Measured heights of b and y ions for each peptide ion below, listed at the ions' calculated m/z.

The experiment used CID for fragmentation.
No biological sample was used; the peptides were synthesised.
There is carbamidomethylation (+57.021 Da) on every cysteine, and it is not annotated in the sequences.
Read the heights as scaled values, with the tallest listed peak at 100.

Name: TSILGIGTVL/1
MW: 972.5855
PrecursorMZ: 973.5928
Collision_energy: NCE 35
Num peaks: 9
472.277 3 b(5)+
502.324 3 y(5)+
559.345 21 y(6)+
585.361 24 b(6)+
642.382 10 b(7)+
672.429 21 y(7)+
743.430 21 b(8)+
785.513 3 y(8)+
842.498 100 b(9)+

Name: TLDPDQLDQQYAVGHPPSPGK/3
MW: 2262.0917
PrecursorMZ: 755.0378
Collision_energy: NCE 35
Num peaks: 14
330.166 8 b(3)+
582.325 5 y(6)+
670.304 2 b(6)+
740.863 8 y(14)++
776.405 2 y(8)+
783.388 1 b(7)+
797.405 9 y(15)++
841.394 2 b(15)++
861.434 7 y(16)++
875.473 1 y(9)+
918.947 2 y(17)++
967.474 96 y(18)++
1024.987 100 y(19)++
1026.474 26 b(9)+

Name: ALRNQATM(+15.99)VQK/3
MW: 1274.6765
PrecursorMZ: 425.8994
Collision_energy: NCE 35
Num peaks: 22
147.113 11 y(1)+
185.128 7 b(2)+
275.171 11 y(2)+
292.169 22 b(5)++
311.665 15 y(5)++
327.688 56 b(6)++
341.230 4 b(3)+
347.184 7 y(6)++
374.240 11 y(3)+
378.212 15 b(7)++
411.213 15 y(7)++
451.729 11 b(8)++
455.272 7 b(4)+
501.263 11 b(9)++
521.275 26 y(4)+
546.285 59 y(9)++
565.293 41 b(10)++
583.331 11 b(5)+
602.827 4 y(10)++
622.323 100 y(5)+
654.368 7 b(6)+
693.360 15 y(6)+

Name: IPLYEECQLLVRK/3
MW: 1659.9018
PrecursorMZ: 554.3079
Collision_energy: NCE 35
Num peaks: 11
211.144 7 b(2)+
402.282 4 y(3)+
458.773 4 y(7)++
515.366 7 y(4)+
523.295 4 y(8)++
587.816 9 y(9)++
628.450 2 y(5)+
669.348 22 y(10)++
725.890 64 y(11)++
757.905 2 b(12)++
774.416 100 y(12)++

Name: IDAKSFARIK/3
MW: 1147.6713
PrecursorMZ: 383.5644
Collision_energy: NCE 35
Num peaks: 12
147.113 1 y(1)+
229.118 11 b(2)+
361.221 2 y(6)++
416.298 2 y(3)+
425.269 4 y(7)++
445.248 2 b(8)++
460.787 45 y(8)++
487.335 3 y(4)+
501.790 2 b(9)++
518.301 100 y(9)++
634.404 1 y(5)+
721.436 3 y(6)+

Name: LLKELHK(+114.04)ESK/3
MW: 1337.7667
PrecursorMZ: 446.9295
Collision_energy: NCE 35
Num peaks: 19
227.175 5 b(2)+
234.145 6 y(2)+
355.270 1 b(3)+
363.187 2 y(3)+
367.732 3 b(6)++
371.696 8 y(5)++
428.238 32 y(6)++
484.313 14 b(4)+
488.801 2 b(7)++
492.759 4 y(7)++
553.322 8 b(8)++
556.807 100 y(8)++
596.838 2 b(9)++
597.397 2 b(5)+
605.325 10 y(4)+
613.349 39 y(9)++
742.384 1 y(5)+
855.468 1 y(6)+
984.511 2 y(7)+

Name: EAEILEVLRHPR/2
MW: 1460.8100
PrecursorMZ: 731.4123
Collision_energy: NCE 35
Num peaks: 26
272.172 21 y(2)+
330.130 10 b(3)+
389.246 17 y(6)++
409.231 31 y(3)+
443.214 7 b(4)+
453.767 7 y(7)++
510.309 7 y(8)++
527.301 8 b(9)++
556.298 4 b(5)+
565.332 8 y(4)+
566.851 91 y(9)++
595.830 4 b(10)++
631.372 12 y(10)++
644.356 8 b(11)++
666.891 100 y(11)++
678.416 10 y(5)+
685.340 9 b(6)+
777.484 14 y(6)+
784.409 7 b(7)+
897.493 4 b(8)+
906.527 8 y(7)+
1019.611 4 y(8)+
1053.594 36 b(9)+
1190.653 38 b(10)+
1287.706 12 b(11)+
1332.775 2 y(11)+